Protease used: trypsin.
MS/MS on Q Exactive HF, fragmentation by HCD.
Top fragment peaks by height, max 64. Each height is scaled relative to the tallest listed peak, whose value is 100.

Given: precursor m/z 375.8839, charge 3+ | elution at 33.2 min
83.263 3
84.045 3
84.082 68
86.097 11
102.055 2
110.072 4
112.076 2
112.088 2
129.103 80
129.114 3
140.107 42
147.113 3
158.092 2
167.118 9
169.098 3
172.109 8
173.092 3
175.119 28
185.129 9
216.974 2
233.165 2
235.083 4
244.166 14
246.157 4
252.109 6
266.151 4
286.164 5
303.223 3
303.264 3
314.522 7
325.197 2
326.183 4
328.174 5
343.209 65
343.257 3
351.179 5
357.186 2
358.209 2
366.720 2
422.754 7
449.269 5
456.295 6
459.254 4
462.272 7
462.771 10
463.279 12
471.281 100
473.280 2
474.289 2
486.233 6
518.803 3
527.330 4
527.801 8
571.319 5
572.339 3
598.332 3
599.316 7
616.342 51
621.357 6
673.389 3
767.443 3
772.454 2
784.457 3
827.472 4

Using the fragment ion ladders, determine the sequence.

The precursor has m/z 375.8839 and charge 3+, which gives a neutral mass of 1124.630 Da.

Reading the y ions from the C-terminus, with water plus a proton (19.018) as the start:
y1 175.119: +156.101 = R
y2 246.157: +71.038 = A
y3 343.209: +97.052 = P
y? 527.330: +184.121 = a gap that fits A + L/I (order open)
MH+ exceeds the last y ion by 598.31, corresponding to a gap, not read here

The b ladder begins at 1.007 (a proton) and is read from the N-terminus:
b? 357.186: +356.179 = a gap, not read here
b? 486.233: +129.047 = E
b? 599.316: +113.083 = L/I

The steps fix [356.179 Da]EL[184.121 Da]PAR, where a mass stands for residues that they leave open. Any L could be I.

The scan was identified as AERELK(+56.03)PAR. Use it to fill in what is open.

356.179 = AER (calculated 356.181)
184.121 = K(+56.03) (calculated 184.121)
Total: 1124.630 Da calculated, 1124.630 Da from the precursor.

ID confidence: good
Ions assigned:
| m/z | ion |
|---|---|
| 175.119 | y1 +R |
| 246.157 | y2 +A |
| 343.209 | y3 +P |
| 172.109 | y3++ |
| 527.330 | y4 +K(+56.03) |
| 463.279 | y7++ +REL |
| 527.801 | y8++ +E |
| 357.186 | b3 +AER |
| 486.233 | b4 +E |
| 599.316 | b5 +L |
| 158.092 | y1-NH3 |
| 325.197 | y3-H2O |
| 326.183 | y3-NH3 |
| 518.803 | y8-H2O++ |
| 173.092 | a2 |
| 571.319 | a5 |
| 84.045 | Imm-E-H2O |
| 86.097 | Imm-L/I |
| 102.055 | Imm-E |
| 112.088 | Imm-R-NH3 |
| 129.114 | Imm-R |